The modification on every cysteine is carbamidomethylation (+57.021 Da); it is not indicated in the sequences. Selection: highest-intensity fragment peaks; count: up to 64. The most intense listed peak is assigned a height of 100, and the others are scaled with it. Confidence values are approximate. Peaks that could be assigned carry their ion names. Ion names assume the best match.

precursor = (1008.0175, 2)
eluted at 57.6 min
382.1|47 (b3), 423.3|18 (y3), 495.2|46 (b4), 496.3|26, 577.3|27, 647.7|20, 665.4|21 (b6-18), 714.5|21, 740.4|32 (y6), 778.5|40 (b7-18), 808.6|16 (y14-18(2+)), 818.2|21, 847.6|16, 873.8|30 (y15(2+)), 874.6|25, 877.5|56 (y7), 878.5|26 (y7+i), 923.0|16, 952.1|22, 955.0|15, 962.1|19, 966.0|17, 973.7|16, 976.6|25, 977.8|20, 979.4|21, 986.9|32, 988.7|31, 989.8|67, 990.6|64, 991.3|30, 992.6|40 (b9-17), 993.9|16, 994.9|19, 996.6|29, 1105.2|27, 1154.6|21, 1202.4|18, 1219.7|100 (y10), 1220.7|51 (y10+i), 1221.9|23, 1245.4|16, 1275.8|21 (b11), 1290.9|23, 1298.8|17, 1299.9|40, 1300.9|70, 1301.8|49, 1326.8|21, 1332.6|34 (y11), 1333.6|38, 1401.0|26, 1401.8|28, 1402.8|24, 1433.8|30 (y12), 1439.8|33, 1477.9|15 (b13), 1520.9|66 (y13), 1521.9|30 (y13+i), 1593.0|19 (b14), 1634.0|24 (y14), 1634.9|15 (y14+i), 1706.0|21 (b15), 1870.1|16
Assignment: (+26)-IEILSTINVEHSDDLYK
Chance of being right: 85%
Next best: something else, 15%
Modified residues: an acetaldehyde adduct on the N-terminus
Calculated mass: 2014.0259 Da
Precursor mass error: -2.7 ppm
Backbone bonds with an ion: 11 of 16
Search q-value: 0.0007
Protein match: Uncharacterized protein YpmA (ypmA, P54395)
Location: 5-21
Taxon: Bacillus subtilis

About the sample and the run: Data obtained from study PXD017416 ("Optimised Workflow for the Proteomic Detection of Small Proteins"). Sample from Bacillus subtilis subsp. subtilis str. 168. Sample details: strain: 168 trp+; material: cells (intracellular proteins); extract: Lys-C digest; method: LTQ Orbitrap Elite, CID. Frag. method: CID. Expect fragment mass errors of up to 0.5 m/z.